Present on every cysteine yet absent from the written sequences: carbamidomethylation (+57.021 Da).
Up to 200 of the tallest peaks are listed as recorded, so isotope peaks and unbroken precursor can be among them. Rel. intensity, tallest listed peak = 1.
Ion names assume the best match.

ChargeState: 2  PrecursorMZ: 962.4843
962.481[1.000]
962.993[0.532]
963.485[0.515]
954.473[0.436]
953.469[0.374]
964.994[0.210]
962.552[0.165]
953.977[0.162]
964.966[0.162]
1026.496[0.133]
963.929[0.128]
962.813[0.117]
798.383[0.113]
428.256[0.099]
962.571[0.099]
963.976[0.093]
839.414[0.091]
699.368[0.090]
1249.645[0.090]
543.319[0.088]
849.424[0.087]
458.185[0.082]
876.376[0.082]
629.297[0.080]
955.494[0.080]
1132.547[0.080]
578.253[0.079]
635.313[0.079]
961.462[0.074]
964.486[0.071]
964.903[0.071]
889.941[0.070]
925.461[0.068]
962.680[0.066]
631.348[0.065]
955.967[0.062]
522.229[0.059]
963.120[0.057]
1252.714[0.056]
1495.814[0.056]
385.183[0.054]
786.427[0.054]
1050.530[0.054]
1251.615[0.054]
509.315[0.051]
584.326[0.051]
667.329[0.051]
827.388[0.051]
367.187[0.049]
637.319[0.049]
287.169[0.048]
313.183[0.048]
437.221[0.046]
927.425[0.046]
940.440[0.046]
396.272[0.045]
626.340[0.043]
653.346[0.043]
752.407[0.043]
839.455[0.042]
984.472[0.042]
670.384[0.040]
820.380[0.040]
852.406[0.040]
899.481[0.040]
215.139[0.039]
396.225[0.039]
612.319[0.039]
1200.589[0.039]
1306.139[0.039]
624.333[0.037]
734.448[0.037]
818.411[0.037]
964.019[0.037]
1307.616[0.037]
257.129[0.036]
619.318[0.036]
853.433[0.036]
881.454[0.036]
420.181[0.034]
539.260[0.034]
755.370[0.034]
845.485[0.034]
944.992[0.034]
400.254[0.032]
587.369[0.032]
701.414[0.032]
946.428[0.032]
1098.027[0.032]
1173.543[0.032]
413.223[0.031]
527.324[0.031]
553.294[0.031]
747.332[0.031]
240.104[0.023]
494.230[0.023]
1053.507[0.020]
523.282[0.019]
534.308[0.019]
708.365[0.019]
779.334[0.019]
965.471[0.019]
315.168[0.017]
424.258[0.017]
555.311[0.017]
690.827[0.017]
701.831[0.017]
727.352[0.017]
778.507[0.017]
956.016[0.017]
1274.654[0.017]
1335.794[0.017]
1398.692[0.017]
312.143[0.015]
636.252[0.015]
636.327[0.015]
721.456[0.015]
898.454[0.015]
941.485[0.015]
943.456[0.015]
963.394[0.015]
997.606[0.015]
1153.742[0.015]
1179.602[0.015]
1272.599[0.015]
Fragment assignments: y8 at 798.383, y9 at 927.425, y10 at 1026.496, y18 2+ at 898.454, b2 at 257.129, b4 at 385.183, b6 at 539.260, y18-NH3 2+ at 889.941, b6-NH3 at 522.229, b7-NH3 at 635.313, b9-NH3 at 881.454, parent-H2O 2+ at 953.469, parent 2+ at 962.481, parent-H2O 2+ isotope at 953.977
Top hit: QQAGPGLVFVEGGTFTMGK [90%]
Modified residues: none; Molecular formula: C86H134N22O26S; Calculated mass: 1922.9560 Da; Mass error: -1.0 ppm; Share of listed intensity explained: 25%; Stretches of unproven order: A3-G4, P5-G6, L7-F9, G12-K19
Likely co-fragmented peptide: VNTLVFPNLESANITYK/2 at m/z 962.01, with b3 at 315.168, b5 at 527.324, y8 at 925.461, y11 at 1249.645

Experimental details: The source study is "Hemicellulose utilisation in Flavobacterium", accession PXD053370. The sample was prepared from Flavobacterium sp. F52. Whole-cell proteomics of Flavobacterium strains grown on xyloglucan versus glucose as sole carbon source to identify the machinery for xyloglucan utilisation. Triplicate cultures were compared by label-free quantification, revealing an induced polysaccharide utilisation locus (XyGUL). Sample conditions: strain: DSM2064 (UW101); material: whole cells; medium: minimal A medium with xyloglucan. Cleavage enzyme: trypsin. Instrument | Orbitrap Fusion.